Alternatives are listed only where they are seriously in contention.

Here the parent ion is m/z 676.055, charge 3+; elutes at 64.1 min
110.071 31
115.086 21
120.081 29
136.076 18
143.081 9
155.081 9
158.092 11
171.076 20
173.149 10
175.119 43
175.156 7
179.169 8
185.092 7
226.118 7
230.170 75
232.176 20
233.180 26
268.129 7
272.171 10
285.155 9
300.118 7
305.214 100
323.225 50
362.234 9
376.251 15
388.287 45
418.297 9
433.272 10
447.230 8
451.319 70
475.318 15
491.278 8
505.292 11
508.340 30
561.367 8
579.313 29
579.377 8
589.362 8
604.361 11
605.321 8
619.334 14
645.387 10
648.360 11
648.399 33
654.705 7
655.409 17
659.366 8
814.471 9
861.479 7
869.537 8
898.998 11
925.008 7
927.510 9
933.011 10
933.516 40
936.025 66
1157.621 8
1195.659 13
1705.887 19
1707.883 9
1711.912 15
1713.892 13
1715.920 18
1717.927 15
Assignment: (tmtpro)-AQ(deam)VARPGGDTIFGK(tmtpro) - secure, 99%
Calculated monoisotopic mass: 2025.1504 Da
Share of listed intensity explained: 29%
Bond coverage: 8 of 13
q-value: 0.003
Organism: Homo sapiens
Stretches of unproven order: A4-R5, P6-D9, T10-I11
Annotated peaks: tag ion at 305.214, y1 at 451.319, y2 at 508.340, b9++ at 579.313, Imm-F at 120.081, y3 at 655.409, b1 at 376.251, y9 at 1195.659, b3 at 604.361, b2 at 505.292, b5-NH3 at 814.471, b9 at 1157.621, y5 at 869.537

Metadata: The sample under study is from Homo sapiens. The protein sample was treated with trypsin for digestion. Instrument: Orbitrap Exploris 480 (fragmentation by HCD).